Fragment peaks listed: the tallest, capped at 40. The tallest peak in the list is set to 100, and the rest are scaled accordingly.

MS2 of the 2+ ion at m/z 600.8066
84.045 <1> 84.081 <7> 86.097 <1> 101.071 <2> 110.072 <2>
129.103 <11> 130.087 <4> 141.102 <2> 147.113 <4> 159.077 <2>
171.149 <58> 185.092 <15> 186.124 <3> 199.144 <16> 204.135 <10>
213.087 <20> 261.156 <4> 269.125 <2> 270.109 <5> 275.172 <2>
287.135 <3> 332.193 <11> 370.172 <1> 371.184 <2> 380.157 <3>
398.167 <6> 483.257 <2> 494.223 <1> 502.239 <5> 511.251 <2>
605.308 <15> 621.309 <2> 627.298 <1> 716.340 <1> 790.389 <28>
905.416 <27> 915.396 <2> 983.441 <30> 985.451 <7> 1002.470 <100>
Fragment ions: y1 147.113, y2 204.135, y3 275.172, y4 332.193, y6 605.308, y8 790.389, y9 905.416, y10 1002.470, b2 199.144, y1-H2O 129.103, y1-NH3 130.087, y2-H2O 186.124, y7-NH3 716.340, y10-NH3 985.451, a2 171.149, PD-CO internal 185.092, PD internal 213.087, PDG internal 270.109, PDGQ internal 398.167, PDGQL internal 511.251, immonium Q-NH3 84.045, immonium K-NH3 84.081, immonium L/I 86.097, immonium Q 101.071
Shortlist: {"VVPDGQLC[Carbamidomethyl]GAGK": 0.99}
Molecular formula: C50H85N15O17S | Monoisotopic mass: 1199.5969 Da | Mass error: +1.5 ppm | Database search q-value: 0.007 | From protein: Chitin-binding protein CbpD (cbpD, Q9I589) | Organism: Pseudomonas aeruginosa | Neutral mass: 1199.599 Da | Order taken from the database: G5-Q6, L7-C8

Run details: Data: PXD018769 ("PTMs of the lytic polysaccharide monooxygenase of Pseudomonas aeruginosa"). The biological source of the sample is Pseudomonas aeruginosa. Experimental condition: material: purified CbpD protein. enzyme=trypsin. The data come from Q Exactive.